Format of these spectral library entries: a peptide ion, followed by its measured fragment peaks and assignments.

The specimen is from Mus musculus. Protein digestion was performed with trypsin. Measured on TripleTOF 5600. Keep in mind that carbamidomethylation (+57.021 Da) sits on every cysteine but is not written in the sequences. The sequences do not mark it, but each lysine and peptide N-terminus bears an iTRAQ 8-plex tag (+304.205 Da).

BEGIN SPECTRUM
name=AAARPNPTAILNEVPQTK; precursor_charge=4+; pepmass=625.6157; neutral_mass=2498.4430
110.07   31; 136.07   28; 141.10   24;
143.10   28; 145.10   15; 145.11   28;
147.11   28; 160.09   70; 161.11   15;
162.09   24; 163.11   13; 171.06   17;
175.12   19; 201.18   94; 203.18   28;
205.19   14; 219.19   52; 221.19   18;
223.20   16; 226.08   15; 226.12   20;
305.21   18; 305.21   13 <intact tag>; 317.21   12;
323.22   33; 376.25   32 <b1>; 418.30   21;
433.27   25; 443.27   15 <b6++>; 451.31   34;
451.32   52 <y1>; 452.29   12; 504.30   13;
517.32   14; 520.31   15; 523.31   19;
534.34   15; 550.38   25; 552.36   40 <y2>;
663.40   17 <y3-NH3>; 680.43   13 <y3>; 733.44   12;
772.42   18; 777.47   64; 777.48   26 <y4>;
971.59   15; 999.59   15; 1065.63   14 <b8-H2O>;
1083.61   27 <b8>; 1112.67   23; 1121.63   13;
1126.66   32; 1154.66   24 <b9>; 1154.66   94;
1195.71   12; 1213.72   15; 1267.74   100 <b10>;
1267.76   20; 1307.82   14; 1380.84   39 <b11>;
1494.88   49 <b12>; 1571.96   15; 1623.92   57 <b13>;
1876.07   29
END SPECTRUM
Estimated probability: 99%